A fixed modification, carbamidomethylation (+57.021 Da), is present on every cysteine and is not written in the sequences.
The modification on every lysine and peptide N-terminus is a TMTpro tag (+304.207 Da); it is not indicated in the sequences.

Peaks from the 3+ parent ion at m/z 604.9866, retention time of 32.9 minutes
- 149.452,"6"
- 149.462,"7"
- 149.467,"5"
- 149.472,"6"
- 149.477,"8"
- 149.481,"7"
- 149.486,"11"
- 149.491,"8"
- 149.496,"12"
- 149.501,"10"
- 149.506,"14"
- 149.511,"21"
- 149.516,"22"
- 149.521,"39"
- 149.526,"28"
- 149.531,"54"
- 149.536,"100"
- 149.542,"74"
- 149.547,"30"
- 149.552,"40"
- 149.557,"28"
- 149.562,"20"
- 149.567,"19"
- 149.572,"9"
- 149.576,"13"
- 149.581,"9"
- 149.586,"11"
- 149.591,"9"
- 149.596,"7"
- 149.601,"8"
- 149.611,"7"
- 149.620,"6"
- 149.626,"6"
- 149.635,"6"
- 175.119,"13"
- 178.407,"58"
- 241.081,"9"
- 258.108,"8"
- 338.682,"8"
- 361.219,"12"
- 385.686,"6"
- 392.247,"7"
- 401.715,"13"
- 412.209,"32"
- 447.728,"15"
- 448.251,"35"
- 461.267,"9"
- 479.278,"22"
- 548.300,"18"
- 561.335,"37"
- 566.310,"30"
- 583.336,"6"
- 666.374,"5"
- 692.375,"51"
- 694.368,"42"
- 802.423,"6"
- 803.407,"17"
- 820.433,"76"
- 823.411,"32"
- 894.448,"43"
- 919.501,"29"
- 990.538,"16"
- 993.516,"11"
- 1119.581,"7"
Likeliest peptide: SSSQEAVQMLSSVR, probability 99%
Mods: only the fixed ones
Molecular formula: C68[13C]7H130N20[15N]2O27S
Monoisotopic mass: 1811.9372 Da
Explained intensity: 40%
Cleavages seen: 12 of 13
Protein match: Tetratricopeptide repeat protein 27 (TTC27, Q6P3X3)
Protein positions: 779-792
Neutral mass: 1811.938 Da
Residues whose order the peaks leave open: S12-V13
Assigned peaks:
175.12 y1
361.22 y3
392.25 b1
401.72 y7-H2O²⁺
448.25 y4
461.27 b2-H2O
479.28 b2
548.30 b3-H2O
561.34 y5
566.31 b3
666.37 a4
692.38 y6
694.37 b4
802.42 y7-H2O
803.41 y7-NH3
820.43 y7
823.41 b5
894.45 b6
919.50 y8
990.54 y9
993.52 b7
1119.58 y10

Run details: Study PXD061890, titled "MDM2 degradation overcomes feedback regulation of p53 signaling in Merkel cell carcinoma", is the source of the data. Biological source: Homo sapiens. Cleavage enzyme: trypsin. The instrument in this experiment was Orbitrap Fusion Lumos; ions were fragmented by HCD.